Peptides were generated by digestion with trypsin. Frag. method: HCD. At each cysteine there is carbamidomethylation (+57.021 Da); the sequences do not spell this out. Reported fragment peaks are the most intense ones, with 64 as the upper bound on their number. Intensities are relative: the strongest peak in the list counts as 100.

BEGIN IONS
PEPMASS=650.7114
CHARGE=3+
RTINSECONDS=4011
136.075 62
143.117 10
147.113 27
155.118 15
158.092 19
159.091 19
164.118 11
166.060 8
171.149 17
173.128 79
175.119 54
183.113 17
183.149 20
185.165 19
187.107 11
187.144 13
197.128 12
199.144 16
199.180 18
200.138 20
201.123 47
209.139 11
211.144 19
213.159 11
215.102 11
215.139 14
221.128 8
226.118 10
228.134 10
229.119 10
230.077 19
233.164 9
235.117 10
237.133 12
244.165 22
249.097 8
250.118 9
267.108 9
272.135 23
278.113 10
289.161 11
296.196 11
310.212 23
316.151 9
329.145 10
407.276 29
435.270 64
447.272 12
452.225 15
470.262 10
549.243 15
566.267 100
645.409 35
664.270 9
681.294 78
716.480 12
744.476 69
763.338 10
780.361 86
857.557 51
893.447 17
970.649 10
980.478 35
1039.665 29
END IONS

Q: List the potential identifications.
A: VVVHPLVLLSIVDNYNR [near certain]

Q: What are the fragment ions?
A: 175.119 = y1, 289.161 = y2, 452.225 = y3, 566.267 = y4, 681.294 = y5, 780.361 = y6, 893.447 = y7, 980.478 = y8, 199.144 = b2, 435.270 = b4, 645.409 = b6, 744.476 = b7, 857.557 = b8, 970.649 = b9, 158.092 = y1-17, 272.135 = y2-17, 549.243 = y4-17, 664.270 = y5-17, 763.338 = y6-17, 1039.665 = b10-18, 171.149 = a2, 407.276 = a4, 716.480 = a7, 173.128 = LS-28 internal, 183.113 = LS-18 internal, 183.149 = PL-28 internal, 185.165 = LV-28 internal, 187.107 = VD-28 internal, 201.123 = LS internal, 209.139 = VH-28 internal, 211.144 = PL internal, 213.159 = LV internal, 215.102 = VD internal, 230.077 = DN internal, 235.117 = HP internal, 237.133 = VH internal, 250.118 = NY-28 internal, 278.113 = NY internal, 310.212 = PLV internal, 329.145 = VDN internal, 447.272 = VHPL internal, 136.075 = imm(Y)